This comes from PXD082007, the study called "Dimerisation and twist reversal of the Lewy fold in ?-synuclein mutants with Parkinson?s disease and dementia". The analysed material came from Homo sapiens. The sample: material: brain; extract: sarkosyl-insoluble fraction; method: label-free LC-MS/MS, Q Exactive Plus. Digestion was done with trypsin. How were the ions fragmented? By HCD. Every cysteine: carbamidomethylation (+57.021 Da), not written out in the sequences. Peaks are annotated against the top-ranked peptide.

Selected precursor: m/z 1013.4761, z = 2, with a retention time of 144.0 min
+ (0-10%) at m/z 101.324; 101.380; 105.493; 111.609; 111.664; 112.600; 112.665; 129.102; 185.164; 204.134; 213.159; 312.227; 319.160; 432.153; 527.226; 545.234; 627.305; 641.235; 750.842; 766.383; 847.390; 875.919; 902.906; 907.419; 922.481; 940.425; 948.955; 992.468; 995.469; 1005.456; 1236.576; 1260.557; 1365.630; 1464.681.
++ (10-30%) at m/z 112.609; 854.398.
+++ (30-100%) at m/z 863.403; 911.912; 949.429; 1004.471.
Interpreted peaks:
204.134 → y2 +GK
319.160 → y3 +N(deam)
766.383 → y7
922.481 → y8 +R
627.305 → y11++ +AME
948.955 → y17++
432.153 → b4
545.234 → b5 +I
1260.557 → b11
854.398 → b15++
911.912 → b16++ +N(deam)
940.425 → b17++ +G
129.102 → y1-H2O
1236.576 → y11-NH3
527.226 → b5-H2O
902.906 → b16-H2O++
1004.471 → parent-H2O++
185.164 → IV-CO internal
213.159 → IV internal
Putative IDs:
#1 EGMNIVEAMERFGSRN(deam)GK, 0.90
Formula: C83H136N26O29S2 | Calculated monoisotopic mass: 2024.9408 Da | Backbone bonds with an ion: 9 of 17 | Source protein: Peptidyl-prolyl cis-trans isomerase A (PPIA, P62937) | Location: 134-151 | Protein's organism: Homo sapiens | Observed mass: 2024.938 Da